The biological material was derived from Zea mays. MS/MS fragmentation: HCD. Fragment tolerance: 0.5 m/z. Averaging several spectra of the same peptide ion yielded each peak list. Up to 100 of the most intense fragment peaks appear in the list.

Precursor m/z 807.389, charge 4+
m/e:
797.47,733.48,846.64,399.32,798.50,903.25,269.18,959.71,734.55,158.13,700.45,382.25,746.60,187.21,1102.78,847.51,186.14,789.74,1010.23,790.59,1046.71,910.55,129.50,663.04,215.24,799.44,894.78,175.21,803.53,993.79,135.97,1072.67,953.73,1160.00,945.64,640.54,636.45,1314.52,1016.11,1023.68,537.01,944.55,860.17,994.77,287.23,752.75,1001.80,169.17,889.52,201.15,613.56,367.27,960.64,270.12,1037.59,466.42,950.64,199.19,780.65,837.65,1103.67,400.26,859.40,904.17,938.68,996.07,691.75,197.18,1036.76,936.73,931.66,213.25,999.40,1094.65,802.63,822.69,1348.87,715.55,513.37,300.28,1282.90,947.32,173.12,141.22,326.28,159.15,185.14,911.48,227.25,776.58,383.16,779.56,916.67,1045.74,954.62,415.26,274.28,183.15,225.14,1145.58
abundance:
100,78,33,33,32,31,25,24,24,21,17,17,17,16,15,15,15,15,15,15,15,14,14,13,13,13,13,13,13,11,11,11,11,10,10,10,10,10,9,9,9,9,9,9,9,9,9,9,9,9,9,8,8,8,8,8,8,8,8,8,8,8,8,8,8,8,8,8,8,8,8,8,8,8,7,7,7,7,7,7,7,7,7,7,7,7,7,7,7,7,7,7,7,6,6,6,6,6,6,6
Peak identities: {"a2 or y1-NH3": 158.13, "b2-NH3": 169.17, "y1": 175.21, "b2": 186.14, "b3-H2O": 269.18, "b3": 287.23, "b4-H2O": 382.25, "y7 2+": 399.32, "y4": 466.42, "b5": 513.37, "y6": 700.45, "y7": 797.47, "y8": 910.55, "y9": 1023.68, "b19 2+": 1102.78, "y22 2+": 1314.52}
Leading candidate: NATLLSPTMYHFYHDSPDLLLPSM[Oxidation]GFSR
Assignment confidence: 99%
Alternatives: none
PTMs: oxidation on M24
Formula: C146H216N36O43S2
Intensity explained: 26%
Bond coverage: 10 of 27
Residues whose order the peaks leave open: N1-A2, P7-L19, S23-M24, G25-S27